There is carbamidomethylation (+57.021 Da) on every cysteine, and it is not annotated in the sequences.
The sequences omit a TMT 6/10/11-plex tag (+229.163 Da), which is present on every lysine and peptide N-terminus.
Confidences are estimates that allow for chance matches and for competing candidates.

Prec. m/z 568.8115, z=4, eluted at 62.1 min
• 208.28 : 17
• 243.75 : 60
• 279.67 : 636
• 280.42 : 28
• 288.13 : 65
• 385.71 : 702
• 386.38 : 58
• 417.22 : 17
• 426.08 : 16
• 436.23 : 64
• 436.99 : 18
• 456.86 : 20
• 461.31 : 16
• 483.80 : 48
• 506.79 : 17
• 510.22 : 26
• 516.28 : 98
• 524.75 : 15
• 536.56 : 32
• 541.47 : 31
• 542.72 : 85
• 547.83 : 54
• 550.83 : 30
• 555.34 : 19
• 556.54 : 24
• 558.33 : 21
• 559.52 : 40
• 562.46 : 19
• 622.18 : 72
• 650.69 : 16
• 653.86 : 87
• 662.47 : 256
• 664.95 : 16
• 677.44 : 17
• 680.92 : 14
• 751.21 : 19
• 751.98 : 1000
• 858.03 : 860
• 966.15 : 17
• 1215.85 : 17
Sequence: RGDPDPVPPAERPLEELR
Est. probability: 90%
Chemical formula: C96[13C]4H163N28[15N]O31
Calculated monoisotopic mass: 2271.2174 Da
Precursor error: -0.2 ppm
Bond coverage: 5 of 17
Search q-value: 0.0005
Protein: Reticulon-2 (Rtn2, O70622)
Protein's organism: Mus musculus
Fragment matches: b3^2 (279.67); y2 (288.13); b5^2 (385.71); b1 (386.38); b7^2 (483.80); b3-NH3 (541.47); y9-H2O^2 (547.83); b3 (558.33); y11^2 (653.86); b16^3 (662.47); y13^2 (751.98); y15^2 (858.03)

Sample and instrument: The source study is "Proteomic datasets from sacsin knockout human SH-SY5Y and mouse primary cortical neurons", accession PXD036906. The sample derives from Mus musculus. Digestion enzyme: trypsin. Which fragmentation method? CID. Fragment m/z values are accurate only to about 0.5.